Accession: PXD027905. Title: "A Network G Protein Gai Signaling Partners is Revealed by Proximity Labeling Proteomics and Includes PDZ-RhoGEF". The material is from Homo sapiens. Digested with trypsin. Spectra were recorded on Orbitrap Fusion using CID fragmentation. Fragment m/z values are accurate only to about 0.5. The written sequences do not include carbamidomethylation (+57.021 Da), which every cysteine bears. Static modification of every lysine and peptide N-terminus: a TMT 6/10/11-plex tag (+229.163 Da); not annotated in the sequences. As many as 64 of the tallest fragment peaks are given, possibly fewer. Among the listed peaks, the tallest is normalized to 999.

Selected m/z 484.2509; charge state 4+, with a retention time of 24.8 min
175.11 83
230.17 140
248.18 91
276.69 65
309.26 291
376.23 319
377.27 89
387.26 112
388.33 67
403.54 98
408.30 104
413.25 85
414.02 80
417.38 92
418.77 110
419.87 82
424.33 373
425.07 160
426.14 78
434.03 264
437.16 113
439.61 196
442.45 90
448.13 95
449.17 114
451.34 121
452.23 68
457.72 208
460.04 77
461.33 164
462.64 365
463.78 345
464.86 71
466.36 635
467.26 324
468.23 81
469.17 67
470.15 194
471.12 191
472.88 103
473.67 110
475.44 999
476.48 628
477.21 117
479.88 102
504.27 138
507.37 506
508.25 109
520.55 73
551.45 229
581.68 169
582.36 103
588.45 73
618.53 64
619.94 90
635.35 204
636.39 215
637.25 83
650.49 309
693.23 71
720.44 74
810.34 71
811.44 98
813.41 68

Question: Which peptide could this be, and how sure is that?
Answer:
  GHAGGSHSNQHQMK, probability 0.99

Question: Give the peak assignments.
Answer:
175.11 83 none
230.17 140 none
248.18 91 b3 2+
276.69 65 b4 2+
309.26 291 none
376.23 319 y1
377.27 89 y1 isotope
387.26 112 none
388.33 67 none
403.54 98 none
408.30 104 none
413.25 85 none
414.02 80 none
417.38 92 b7 2+
418.77 110 none
419.87 82 none
424.33 373 b2
425.07 160 none
426.14 78 none
434.03 264 none
437.16 113 none
439.61 196 none
442.45 90 none
448.13 95 none
449.17 114 none
451.34 121 none
452.23 68 none
457.72 208 none
460.04 77 none
461.33 164 none
462.64 365 none
463.78 345 none
464.86 71 none
466.36 635 none
467.26 324 none
468.23 81 none
469.17 67 none
470.15 194 none
471.12 191 none
472.88 103 none
473.67 110 none
475.44 999 none
476.48 628 none
477.21 117 none
479.88 102 parent-H2O 4+
504.27 138 none
507.37 506 y2
508.25 109 y2 isotope
520.55 73 none
551.45 229 y7 2+
581.68 169 none
582.36 103 none
588.45 73 none
618.53 64 none
619.94 90 y8 2+
635.35 204 y3
636.39 215 none
637.25 83 none
650.49 309 b11 2+
693.23 71 none
720.44 74 y11 2+
810.34 71 none
811.44 98 none
813.41 68 none

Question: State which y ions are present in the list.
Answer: y1, y2, y3, y7, y8 and y11.

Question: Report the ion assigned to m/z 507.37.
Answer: It is y2 at m/z 507.37: the last 2 residues (MK), charge 1+.

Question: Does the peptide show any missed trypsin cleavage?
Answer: No, none.